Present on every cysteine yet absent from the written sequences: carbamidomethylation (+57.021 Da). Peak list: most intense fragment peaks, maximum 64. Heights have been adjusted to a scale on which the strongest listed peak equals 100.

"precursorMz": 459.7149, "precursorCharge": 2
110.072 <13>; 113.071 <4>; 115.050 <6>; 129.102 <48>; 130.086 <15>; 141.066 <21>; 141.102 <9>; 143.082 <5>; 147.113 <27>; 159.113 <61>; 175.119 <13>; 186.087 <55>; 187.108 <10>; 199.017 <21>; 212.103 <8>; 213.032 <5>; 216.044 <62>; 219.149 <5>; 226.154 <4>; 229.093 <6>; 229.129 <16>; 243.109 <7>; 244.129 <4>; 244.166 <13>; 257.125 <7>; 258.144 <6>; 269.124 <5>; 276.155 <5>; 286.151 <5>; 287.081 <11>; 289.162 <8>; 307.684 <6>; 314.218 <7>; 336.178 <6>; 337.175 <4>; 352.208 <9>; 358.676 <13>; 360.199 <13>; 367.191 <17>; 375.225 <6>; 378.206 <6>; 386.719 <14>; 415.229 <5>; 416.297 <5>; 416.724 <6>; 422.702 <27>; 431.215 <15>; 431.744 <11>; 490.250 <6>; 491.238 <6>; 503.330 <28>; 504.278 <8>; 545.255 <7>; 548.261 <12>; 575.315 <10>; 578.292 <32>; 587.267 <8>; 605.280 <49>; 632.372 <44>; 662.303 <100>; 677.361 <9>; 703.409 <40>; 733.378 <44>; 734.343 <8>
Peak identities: y1 = 175.119; y3 = 289.162; y4 = 360.199; y5 = 491.238; y6 = 548.261; y7 = 605.280; y8 = 662.303; b2 = 115.050; b3 = 186.087; b4 = 257.125; a4 = 229.129; internal-AGGG = 243.109
Top candidate: GGAAGGGMAGGR (near certain)
Theoretical neutral mass: 917.4137 Da; Mass error: +1.6 ppm; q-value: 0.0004; Measured neutral mass: 917.415 Da; Residues the ladder does not order: none

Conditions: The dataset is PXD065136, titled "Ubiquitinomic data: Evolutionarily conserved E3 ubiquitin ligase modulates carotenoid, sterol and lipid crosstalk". Source species: Phaffia rhodozyma. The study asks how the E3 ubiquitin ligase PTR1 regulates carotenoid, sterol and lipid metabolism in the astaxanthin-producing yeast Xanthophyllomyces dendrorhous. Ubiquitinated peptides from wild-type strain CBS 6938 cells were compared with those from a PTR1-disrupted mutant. Recorded for this sample: strain: CBS 6938; material: cells; time: 12 h culture; extract: K-ε-GG ubiquitin remnant peptide enrichment. Peptides were produced with trypsin as the protease. Which instrument and fragmentation? Q Exactive HF-X and HCD.